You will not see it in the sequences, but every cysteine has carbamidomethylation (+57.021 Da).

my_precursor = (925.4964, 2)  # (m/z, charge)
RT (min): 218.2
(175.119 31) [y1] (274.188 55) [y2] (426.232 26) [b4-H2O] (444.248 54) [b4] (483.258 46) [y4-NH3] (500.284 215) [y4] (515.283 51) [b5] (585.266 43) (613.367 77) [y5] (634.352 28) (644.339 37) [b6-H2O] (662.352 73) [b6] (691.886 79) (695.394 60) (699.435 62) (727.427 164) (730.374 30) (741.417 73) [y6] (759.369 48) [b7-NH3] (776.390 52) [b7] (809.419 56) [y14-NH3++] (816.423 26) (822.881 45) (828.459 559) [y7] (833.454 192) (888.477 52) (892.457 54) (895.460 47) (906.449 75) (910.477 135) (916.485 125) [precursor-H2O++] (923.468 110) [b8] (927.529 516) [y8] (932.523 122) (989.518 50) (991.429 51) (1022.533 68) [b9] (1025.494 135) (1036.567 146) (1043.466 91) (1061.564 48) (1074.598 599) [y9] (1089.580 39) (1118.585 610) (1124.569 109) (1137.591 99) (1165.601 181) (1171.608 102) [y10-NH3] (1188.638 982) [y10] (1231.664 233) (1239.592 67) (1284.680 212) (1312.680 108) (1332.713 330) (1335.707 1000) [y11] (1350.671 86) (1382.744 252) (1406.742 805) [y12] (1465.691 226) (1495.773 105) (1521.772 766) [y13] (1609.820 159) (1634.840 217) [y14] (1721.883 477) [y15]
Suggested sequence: KSIDAFNFVSQLPEVR
Probability correct: 99%
Molecular formula: C84H132N22O25 | Error: +2.6 ppm | Intensity explained: 61% | Bond coverage: 14 of 15 | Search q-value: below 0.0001 | Protein: acid phosphatase (BN1205_070530, A0A0F7VDV9) | Protein positions: 371-386 | Order not shown by the fragments: P13-E14
Another precursor seems to contribute: QLNYTIGEVPISFVDR (2+, m/z 925.99): 833.454 = y7; 932.523 = y8; 1061.564 = y9; 1118.585 = y10; 1231.664 = y11; 1332.713 = y12; 1495.773 = y13; 1609.820 = y14

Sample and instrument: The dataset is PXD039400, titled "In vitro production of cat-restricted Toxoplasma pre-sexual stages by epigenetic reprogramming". Species listed for the study: Homo sapiens and Toxoplasma gondii RH. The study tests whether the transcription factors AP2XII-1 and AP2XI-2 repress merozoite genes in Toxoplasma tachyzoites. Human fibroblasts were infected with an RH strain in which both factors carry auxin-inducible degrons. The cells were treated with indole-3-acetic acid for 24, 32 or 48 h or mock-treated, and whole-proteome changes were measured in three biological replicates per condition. Recorded for this sample: strain: RH AP2XII-1 mAID / AP2XI-2 mAID; material: infected human foreskin fibroblast cells; genotype: AP2XII-1 and AP2XI-2 conditional double knockdown (auxin-inducible degron); treatment: indole-3-acetic acid (AP2 depletion); time: 48 h; medium: DMEM with 10% fetal bovine serum. enzyme=trypsin. These spectra were measured on Q Exactive HF.